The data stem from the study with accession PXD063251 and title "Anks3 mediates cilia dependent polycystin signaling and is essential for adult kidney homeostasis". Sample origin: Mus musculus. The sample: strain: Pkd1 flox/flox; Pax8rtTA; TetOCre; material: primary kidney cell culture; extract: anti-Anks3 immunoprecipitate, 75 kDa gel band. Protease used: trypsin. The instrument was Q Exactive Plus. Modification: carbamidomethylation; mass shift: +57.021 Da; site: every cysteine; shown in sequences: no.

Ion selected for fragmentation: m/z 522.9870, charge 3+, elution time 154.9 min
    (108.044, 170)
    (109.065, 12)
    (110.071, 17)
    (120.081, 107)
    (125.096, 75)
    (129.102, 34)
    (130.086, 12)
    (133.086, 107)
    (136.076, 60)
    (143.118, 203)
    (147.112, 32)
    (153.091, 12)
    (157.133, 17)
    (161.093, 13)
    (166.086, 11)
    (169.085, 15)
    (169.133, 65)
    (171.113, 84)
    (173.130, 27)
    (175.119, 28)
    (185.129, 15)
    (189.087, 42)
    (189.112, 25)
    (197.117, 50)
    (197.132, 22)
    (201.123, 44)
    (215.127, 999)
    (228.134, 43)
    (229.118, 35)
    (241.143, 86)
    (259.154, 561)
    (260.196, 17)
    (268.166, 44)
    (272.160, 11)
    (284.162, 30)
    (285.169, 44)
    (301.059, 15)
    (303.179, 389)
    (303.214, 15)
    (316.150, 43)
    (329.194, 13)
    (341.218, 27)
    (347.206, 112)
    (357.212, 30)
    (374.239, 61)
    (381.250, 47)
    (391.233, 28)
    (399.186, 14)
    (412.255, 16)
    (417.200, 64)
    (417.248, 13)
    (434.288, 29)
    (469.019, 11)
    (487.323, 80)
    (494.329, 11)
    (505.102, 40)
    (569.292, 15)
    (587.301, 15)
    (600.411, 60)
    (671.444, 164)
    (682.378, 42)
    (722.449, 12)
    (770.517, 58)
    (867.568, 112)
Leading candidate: AVTSLDLPVAIINLK
Match confidence: 99%
Close rivals: none close
Share of listed intensity explained: 28% | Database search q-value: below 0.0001 | Protein: S-adenosyl-L-methionine-dependent tRNA 4-demethylwyosine synthase TYW1 (Tyw1, Q8BJM7) | Organism: Mus musculus
Fragment matches:
    (108.044, 170) none
    (109.065, 12) none
    (110.071, 17) none
    (120.081, 107) none
    (125.096, 75) none
    (129.102, 34) y1-H2O
    (130.086, 12) y1-NH3
    (133.086, 107) none
    (136.076, 60) none
    (143.118, 203) a2
    (147.112, 32) y1
    (153.091, 12) none
    (157.133, 17) none
    (161.093, 13) none
    (166.086, 11) none
    (169.085, 15) none
    (169.133, 65) none
    (171.113, 84) b2
    (173.130, 27) none
    (175.119, 28) none
    (185.129, 15) none
    (189.087, 42) none
    (189.112, 25) none
    (197.117, 50) none
    (197.132, 22) none
    (201.123, 44) none
    (215.127, 999) none
    (228.134, 43) none
    (229.118, 35) none
    (241.143, 86) none
    (259.154, 561) none
    (260.196, 17) y2
    (268.166, 44) int PVA
    (272.160, 11) b3
    (284.162, 30) none
    (285.169, 44) none
    (301.059, 15) none
    (303.179, 389) none
    (303.214, 15) none
    (316.150, 43) int SLD
    (329.194, 13) none
    (341.218, 27) int IIN
    (347.206, 112) none
    (357.212, 30) y3-NH3
    (374.239, 61) y3
    (381.250, 47) int LPVA
    (391.233, 28) none
    (399.186, 14) none
    (412.255, 16) int AIIN
    (417.200, 64) int TSLD
    (417.248, 13) none
    (434.288, 29) y8^2
    (469.019, 11) none
    (487.323, 80) y4
    (494.329, 11) int PVAII
    (505.102, 40) none
    (569.292, 15) b6-H2O
    (587.301, 15) b6
    (600.411, 60) y5
    (671.444, 164) y6
    (682.378, 42) b7-H2O
    (722.449, 12) none
    (770.517, 58) y7
    (867.568, 112) y8